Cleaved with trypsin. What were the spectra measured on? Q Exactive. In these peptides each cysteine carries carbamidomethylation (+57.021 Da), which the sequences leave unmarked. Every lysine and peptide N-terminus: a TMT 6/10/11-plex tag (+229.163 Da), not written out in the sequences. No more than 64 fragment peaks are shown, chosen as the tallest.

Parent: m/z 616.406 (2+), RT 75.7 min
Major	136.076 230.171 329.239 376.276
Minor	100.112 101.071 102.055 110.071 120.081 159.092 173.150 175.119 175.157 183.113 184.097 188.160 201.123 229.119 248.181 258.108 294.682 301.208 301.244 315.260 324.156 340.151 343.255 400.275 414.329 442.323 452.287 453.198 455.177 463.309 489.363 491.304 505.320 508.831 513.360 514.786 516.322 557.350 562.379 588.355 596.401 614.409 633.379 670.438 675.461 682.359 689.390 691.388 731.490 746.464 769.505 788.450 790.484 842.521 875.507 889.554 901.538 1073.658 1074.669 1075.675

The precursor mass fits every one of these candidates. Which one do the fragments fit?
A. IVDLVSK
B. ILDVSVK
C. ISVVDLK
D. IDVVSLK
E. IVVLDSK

IVDLVSK, labeled A. b and y ions matched in the spectrum: 11 for A, 5 for B, 4 for C, 6 for D and 7 for E.

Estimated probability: 99%
Annotation: 376.28 [y1], 463.31 [y2], 562.38 [y3], 675.46 [y4], 790.48 [y5], 889.55 [y6], 343.26 [b1], 442.32 [b2], 557.35 [b3], 670.44 [b4], 769.51 [b5], 315.26 [a1], 414.33 [a2], 230.17 [cleaved tag]